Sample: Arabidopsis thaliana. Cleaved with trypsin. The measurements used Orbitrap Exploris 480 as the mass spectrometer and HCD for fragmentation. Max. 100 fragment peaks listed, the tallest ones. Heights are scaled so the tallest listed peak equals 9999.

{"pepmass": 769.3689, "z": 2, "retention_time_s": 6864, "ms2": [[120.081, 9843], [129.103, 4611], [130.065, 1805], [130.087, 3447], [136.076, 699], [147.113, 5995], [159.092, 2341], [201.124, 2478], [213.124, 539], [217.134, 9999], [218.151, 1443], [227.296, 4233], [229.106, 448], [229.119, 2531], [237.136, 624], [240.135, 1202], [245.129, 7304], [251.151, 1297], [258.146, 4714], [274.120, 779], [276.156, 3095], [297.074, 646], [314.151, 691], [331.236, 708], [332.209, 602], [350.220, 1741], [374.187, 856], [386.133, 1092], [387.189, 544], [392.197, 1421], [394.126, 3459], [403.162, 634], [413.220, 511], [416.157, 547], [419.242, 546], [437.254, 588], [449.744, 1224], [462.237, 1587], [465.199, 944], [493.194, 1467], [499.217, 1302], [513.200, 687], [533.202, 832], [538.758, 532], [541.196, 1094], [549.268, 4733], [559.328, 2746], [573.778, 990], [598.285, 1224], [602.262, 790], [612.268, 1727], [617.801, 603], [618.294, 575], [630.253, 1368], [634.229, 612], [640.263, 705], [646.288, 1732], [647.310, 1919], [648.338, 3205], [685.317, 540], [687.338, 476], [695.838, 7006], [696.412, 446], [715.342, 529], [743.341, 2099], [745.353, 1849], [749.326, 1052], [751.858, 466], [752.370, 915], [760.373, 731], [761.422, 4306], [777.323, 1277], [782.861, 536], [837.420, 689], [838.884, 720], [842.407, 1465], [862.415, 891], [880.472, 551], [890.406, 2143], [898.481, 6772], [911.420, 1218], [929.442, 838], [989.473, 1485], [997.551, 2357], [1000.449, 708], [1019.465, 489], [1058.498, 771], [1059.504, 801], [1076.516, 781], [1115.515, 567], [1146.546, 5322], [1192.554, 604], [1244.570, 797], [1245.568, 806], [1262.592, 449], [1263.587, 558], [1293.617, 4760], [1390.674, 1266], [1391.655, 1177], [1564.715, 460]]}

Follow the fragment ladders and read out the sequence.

The precursor m/z of 769.3689 at charge 2+ translates to a neutral mass of 1536.723 Da.

y series, read from the C-terminus, beginning at water plus a proton (19.018):
y1 147.113: +128.095 = K
y2 276.156: +129.043 = E
y3 462.237: +186.081 = W
y4 549.268: +87.031 = S
y5 648.338: +99.070 = V
y6 761.422: +113.084 = L/I
y7 898.481: +137.059 = H
y8 997.551: +99.070 = V
y9 1146.546: +148.995 = C(+45.99)
y10 1293.617: +147.071 = F
y11 1390.674: +97.057 = P
The gap from the last y ion to the whole peptide (MH+) is 147.06, which corresponds to F

With a proton (1.007) as the starting point, the b ladder from the N-terminus reads:
b2 245.129: +244.122 = tentatively F + P, or L/I + M, order unknown
b3 392.197: +147.068 = F
b4 541.196: +148.999 = C(+45.99)
b5 640.263: +99.067 = V
b6 777.323: +137.060 = H
b7 890.406: +113.083 = L/I
b8 989.473: +99.067 = V
b9 1076.516: +87.043 = S
b10 1262.592: +186.076 = W
What is left from the last b ion to MH+ less water: 257.13 = tentatively A + W, or E + K, order unknown

The peptide comes out as FPFC[+45.9877]VHLVSWEK, calculated mass 1536.726 Da. The steps do not tell L from I, so the letters chosen there are not shown by the ladders.

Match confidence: 99%
Marked peaks: imm. F 120.081, y1-H2O 129.103, y1-NH3 130.087, y1 147.113, imm. W 159.092, a2 217.134, internal-VH 237.136, b2 245.129, internal-HL 251.151, y2-H2O 258.146, internal-SW 274.120, y2 276.156, internal-FC[+45.9877] 297.074, internal-VHL 350.220, b3-H2O 374.187, internal-C[+45.9877]VH 386.133, b3 392.197, internal-PFC[+45.9877] 394.126, internal-SWE 403.162, internal-HLVS 437.254, y7²⁺ 449.744, y3 462.237, internal-PFC[+45.9877]V 493.194, internal-C[+45.9877]VHL 499.217, a4 513.200, internal-FC[+45.9877]VH 533.202, b9²⁺ 538.758, b4 541.196, y4 549.268, y9²⁺ 573.778, a5 612.268, internal-PFC[+45.9877]VH 630.253, b5 640.263, y10²⁺ 647.310, y5 648.338, y11²⁺ 695.838, internal-PFC[+45.9877]VHL 743.341, a6 749.326, prec-H2O²⁺ 760.373, y6 761.422, b6 777.323, a7 862.415, y7-H2O 880.472, b7 890.406, y7 898.481, b8 989.473, y8 997.551, b9-H2O 1058.498, b9-H2O 13C 1059.504, b9 1076.516, y9 1146.546, b10-H2O 1244.570, b10-H2O 13C 1245.568, b10 1262.592, b10 13C 1263.587, y10 1293.617, y11 1390.674